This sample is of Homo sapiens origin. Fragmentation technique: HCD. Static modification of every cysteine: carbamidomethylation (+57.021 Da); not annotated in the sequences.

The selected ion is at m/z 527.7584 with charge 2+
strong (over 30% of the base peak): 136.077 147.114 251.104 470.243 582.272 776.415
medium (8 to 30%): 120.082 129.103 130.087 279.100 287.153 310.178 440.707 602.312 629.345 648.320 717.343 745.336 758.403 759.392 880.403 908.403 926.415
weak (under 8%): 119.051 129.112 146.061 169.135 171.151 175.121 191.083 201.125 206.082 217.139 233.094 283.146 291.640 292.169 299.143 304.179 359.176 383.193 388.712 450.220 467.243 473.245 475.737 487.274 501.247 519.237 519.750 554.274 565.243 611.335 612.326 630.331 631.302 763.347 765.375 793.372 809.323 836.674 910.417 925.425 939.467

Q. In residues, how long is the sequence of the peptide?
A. It contains 7 residues.

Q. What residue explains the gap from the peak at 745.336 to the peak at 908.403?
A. The spacing comes out at 163.067. That corresponds to tyrosine (Y), residue mass 163.063.

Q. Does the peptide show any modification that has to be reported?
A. No, there is none to report.

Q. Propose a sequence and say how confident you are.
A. DYFRYYK
P(correct): 99%
Next best: none in contention

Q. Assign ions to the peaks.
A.
immonium F 120.082
y1-H2O 129.103
y1-NH3 130.087
immonium Y 136.077
y1 147.114
a2 251.104
b2 279.100
b4++ 291.640
y2-H2O 292.169
int. FR 304.179
y2 310.178
y5++ 388.712
int. YFR 467.243
y6++ 470.243
y3 473.245
a4 554.274
b4-NH3 565.243
b4 582.272
y4-H2O 611.335
y4 629.345
a5 717.343
b5 745.336
y5-NH3 759.392
y5 776.415
a6 880.403
b6 908.403

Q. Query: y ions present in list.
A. y1, y2, y3, y4, y5 and y6.

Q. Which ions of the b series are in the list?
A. b2, b4, b5 and b6.

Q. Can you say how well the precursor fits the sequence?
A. The calculated m/z is 527.7533, so the error is +9.7 ppm.

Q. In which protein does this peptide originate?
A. ERO1-like protein alpha (ERO1A, Q96HE7), residues 72 to 78; the same sequence is also encoded elsewhere (other genes: 1).